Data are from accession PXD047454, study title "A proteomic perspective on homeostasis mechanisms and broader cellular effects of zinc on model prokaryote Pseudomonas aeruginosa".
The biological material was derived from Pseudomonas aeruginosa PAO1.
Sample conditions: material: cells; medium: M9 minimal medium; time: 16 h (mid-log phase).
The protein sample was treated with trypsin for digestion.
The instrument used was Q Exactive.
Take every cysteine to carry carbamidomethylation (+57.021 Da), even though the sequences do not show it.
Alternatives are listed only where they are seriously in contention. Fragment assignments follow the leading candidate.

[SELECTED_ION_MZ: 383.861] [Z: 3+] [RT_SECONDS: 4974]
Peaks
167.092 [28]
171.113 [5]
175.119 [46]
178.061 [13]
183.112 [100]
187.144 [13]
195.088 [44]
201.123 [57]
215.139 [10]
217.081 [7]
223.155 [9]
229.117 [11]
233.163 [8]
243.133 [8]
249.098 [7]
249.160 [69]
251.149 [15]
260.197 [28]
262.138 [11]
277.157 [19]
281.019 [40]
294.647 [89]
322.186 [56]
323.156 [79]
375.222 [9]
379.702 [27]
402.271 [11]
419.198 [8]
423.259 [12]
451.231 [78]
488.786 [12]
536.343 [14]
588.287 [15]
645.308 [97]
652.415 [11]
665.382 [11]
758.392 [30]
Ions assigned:
175.119  y1
322.186  y2
451.231  y3
588.287  y4
294.647  y4(2+)
645.308  y5
323.156  y5(2+)
758.392  y6
379.702  y6(2+)
229.117  b2
201.123  a2
167.092  int. GH-CO
171.113  int. LG
195.088  int. GH
Best candidate: EVYLGHEFR - confident, 99%
Modified residues: none
Molecular formula: C53H76N14O15
Intensity explained: 60%
Protein's organism: Pseudomonas aeruginosa